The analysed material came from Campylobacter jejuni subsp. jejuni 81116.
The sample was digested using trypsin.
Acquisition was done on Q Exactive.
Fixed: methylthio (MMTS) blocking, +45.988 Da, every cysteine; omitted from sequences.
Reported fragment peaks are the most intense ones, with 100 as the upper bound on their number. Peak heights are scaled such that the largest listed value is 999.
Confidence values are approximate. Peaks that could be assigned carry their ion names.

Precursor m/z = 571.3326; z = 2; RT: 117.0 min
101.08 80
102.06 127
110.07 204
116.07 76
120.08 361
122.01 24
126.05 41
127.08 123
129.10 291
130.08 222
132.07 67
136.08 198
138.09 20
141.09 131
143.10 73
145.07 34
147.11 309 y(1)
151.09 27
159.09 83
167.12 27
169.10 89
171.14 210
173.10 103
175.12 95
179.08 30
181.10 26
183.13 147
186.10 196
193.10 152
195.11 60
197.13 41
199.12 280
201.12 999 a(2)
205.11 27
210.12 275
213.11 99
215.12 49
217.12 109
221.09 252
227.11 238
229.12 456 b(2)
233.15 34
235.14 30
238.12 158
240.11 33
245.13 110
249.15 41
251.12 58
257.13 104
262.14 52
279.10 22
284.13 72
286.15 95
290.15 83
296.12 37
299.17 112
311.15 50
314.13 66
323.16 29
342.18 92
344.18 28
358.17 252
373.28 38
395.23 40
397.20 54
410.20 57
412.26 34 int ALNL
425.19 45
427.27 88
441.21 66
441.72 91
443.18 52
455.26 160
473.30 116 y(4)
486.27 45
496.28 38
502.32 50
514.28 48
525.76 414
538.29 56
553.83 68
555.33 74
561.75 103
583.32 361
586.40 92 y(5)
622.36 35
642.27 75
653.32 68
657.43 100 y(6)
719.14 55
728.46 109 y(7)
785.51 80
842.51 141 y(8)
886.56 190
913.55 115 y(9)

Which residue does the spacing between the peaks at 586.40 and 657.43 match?
The separation is 71.03, consistent with alanine (A) at residue mass 71.04.

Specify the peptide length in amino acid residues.
Residues: 11.

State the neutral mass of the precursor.
1140.651 Da, where the mass equals 2 times (m/z − 1.00728).

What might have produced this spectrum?
DLANAALNLVK
Posterior probability: 0.99